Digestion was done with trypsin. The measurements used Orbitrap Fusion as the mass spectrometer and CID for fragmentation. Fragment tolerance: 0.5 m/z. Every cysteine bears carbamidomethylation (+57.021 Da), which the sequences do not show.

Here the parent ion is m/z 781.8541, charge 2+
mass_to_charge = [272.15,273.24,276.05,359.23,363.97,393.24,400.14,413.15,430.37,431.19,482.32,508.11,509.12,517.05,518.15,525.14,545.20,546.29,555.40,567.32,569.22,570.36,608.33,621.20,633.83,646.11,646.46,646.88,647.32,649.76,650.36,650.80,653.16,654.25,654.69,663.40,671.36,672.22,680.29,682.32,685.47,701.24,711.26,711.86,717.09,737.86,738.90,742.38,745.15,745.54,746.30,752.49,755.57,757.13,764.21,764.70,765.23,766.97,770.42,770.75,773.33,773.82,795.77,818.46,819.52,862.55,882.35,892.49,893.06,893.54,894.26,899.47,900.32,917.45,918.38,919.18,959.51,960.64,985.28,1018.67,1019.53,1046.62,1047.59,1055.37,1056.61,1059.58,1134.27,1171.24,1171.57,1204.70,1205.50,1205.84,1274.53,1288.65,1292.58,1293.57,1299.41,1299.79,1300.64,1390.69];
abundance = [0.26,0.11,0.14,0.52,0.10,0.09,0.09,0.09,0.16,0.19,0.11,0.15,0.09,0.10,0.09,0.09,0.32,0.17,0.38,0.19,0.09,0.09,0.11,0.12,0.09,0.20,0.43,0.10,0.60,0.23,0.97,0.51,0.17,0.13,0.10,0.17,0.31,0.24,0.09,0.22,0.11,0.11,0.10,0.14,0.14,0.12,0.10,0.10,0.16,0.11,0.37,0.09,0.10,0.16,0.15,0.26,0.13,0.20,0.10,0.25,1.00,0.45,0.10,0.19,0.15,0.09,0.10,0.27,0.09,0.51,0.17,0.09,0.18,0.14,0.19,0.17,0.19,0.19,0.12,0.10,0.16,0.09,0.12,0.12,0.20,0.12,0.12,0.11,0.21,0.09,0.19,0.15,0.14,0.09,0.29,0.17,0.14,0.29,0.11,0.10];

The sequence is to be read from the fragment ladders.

The precursor ion (m/z 781.8541, charge 2+) has a neutral mass of 1561.694 Da.

y ladder, starting at 19.018 for water plus a proton, read from the C-terminus:
y2 272.15: +253.13 = possibly P + R
y3 359.23: +87.08 = S
y4 430.37: +71.14 = A
y5 545.20: +114.83 = D
y6 646.46: +101.26 = T
y7 745.54: +99.08 = V
y8 892.49: +146.95 = F
y9 1055.37: +162.88 = Y
The last y ion falls 507.33 short of MH+, which corresponds to residues not identified by this step

b ions read from the N-terminal end; the starting point is a proton (1.007):
b? 393.24: +392.23 = residues not identified by this step
b? 508.11: +114.87 = D
b? 671.36: +163.25 = Y
b? 818.46: +147.10 = F
b? 917.45: +98.99 = V
b? 1018.67: +101.22 = T
b? 1204.70: +186.03 = possibly W, or A + D, or E + G, or S + V
From: last b ion; to: whole peptide (MH+ - H2O); difference: 339.99 = residues not identified by this step

Putting the steps together: [gap 392.23]DYFVTDAS[gap 253.13]. This is not a full sequence.

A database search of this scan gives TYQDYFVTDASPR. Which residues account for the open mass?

TYQ weighs 392.170, for the gap of 392.23.
PR weighs 253.154, for the gap of 253.13.
Calculated mass 1561.705 Da; observed 1561.694 Da.

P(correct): 0.99
Annotated peaks:
p-H2O 2+ 773.33
y3 359.23
p-NH3 2+ 773.82
y6 646.46
y5 545.20
b5 671.36
y8 892.49
y2 272.15
b6 818.46
b7-NH3 900.32
b5-H2O 653.16
y4 430.37
b4 508.11
b11-NH3 1274.53
b7 917.45
y9 1055.37
y7 745.54
b8 1018.67
b3 393.24
b7-H2O 899.47
b10 1204.70